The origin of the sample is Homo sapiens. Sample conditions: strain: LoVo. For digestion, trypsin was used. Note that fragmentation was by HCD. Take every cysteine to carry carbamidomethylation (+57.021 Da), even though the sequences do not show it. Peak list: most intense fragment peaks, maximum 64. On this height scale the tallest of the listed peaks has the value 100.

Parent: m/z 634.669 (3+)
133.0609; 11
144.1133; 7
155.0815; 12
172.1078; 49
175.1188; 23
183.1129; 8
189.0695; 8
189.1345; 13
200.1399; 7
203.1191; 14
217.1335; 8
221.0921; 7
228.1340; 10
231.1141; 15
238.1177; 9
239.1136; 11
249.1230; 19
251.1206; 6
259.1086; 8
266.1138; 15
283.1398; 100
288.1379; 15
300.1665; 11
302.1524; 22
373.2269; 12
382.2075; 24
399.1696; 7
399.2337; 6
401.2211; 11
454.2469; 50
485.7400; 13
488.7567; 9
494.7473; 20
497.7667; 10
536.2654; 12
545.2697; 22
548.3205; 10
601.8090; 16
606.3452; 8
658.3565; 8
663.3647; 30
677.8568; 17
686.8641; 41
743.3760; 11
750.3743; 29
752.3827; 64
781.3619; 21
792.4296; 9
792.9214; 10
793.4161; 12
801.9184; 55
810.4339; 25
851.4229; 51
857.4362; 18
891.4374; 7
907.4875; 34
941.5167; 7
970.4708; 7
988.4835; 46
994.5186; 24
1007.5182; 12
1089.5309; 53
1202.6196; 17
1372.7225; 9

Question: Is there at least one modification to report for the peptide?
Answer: Yep: carbamylation on the N-terminus.

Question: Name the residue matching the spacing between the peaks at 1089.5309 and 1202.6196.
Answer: The residue mass of leucine or isoleucine (L/I) is 113.0841, which matches the gap of 113.0887.

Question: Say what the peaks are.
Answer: 175.1188 [y1] | 548.3205 [y4] | 750.3743 [y6] | 851.4229 [y7] | 988.4835 [y8] | 494.7473 [y8^2+] | 1089.5309 [y9] | 545.2697 [y9^2+] | 1202.6196 [y10] | 601.8090 [y10^2+] | 658.3565 [y11^2+] | 1372.7225 [y12] | 686.8641 [y12^2+] | 752.3827 [y13^2+] | 801.9184 [y14^2+] | 172.1078 [b1] | 300.1665 [b2] | 399.2337 [b3] | 970.4708 [y8-H2O] | 485.7400 [y8-H2O^2+] | 536.2654 [y9-H2O^2+] | 677.8568 [y12-H2O^2+] | 743.3760 [y13-H2O^2+] | 792.9214 [y14-H2O^2+] | 857.4362 [y15-NH3^2+] | 283.1398 [b2-NH3] | 382.2075 [b3-NH3] | 144.1133 [a1] | 189.0695 [int MG] | 200.1399 [int QV-CO] | 203.1191 [int VM-CO] | 228.1340 [int QV] | 231.1141 [int VM] | 239.1136 [int TH] | 288.1379 [int VMG] | 302.1524 [int MGL] | 401.2211 [int VMGL] | 793.4161 [y14-H2O^2+ isotope]

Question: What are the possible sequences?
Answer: [Carbamyl]-KQVMGLITHTDSPYIR
ID confidence: very strong

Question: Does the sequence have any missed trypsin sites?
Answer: 1 in total, after K1.

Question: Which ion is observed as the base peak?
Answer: The peak at m/z 283.1398 is assigned to b2-NH3, which represents the first 2 residues (KQ), charge 1+ after loss of ammonia.

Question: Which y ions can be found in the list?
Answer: y1, y4, y6, y7, y8, y9, y10, y11, y12, y13 and y14.

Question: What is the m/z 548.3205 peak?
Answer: The peak at m/z 548.3205 is assigned to y4, which represents the last 4 residues (PYIR), charge 1+.